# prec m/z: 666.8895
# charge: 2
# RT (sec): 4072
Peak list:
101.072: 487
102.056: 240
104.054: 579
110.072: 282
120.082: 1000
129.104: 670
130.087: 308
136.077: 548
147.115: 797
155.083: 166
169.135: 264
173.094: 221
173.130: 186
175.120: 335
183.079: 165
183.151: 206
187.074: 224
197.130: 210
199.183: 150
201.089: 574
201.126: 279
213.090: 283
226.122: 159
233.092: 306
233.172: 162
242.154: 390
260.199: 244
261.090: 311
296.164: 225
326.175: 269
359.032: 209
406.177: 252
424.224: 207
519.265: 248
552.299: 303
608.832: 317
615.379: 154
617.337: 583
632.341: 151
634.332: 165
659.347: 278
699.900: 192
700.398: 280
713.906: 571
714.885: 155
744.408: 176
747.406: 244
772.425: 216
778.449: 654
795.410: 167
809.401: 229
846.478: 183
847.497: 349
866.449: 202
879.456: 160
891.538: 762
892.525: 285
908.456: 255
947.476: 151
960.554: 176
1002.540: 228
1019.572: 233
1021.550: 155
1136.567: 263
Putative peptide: EALQLYNQIIK, near certain
Modifications: none; Elemental formula: C61H101N15O18; Precursor error: +14.7 ppm; Matched intensity: 34%; Backbone bonds with an ion: 6 of 10; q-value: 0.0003; From protein: Signal recognition particle subunit SRP72 (SRP72, O76094); Taxon: Homo sapiens; Peptide ends: one end was not made by the enzyme
Labelled peaks:
y_1	147.115
y_7	891.538
y_1-H2O	129.104
y_6	778.449
b_2	201.089
imm. Y	136.077
imm. Q	101.072
y_1-NH3	130.087
int(YNQ)	406.177
y_2	260.199
a_1	102.056
b_3-H2O	296.164
a_2	173.094
b_4-H2O	424.224
b_2-H2O	183.079
y_5	615.379

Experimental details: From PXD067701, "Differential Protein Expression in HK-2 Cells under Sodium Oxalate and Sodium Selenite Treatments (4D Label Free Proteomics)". Sampled organism(s): Homo sapiens. The sample: strain: HK-2; material: cells. Digestion enzyme: trypsin. Acquisition details: instrument Q Exactive, fragmentation HCD.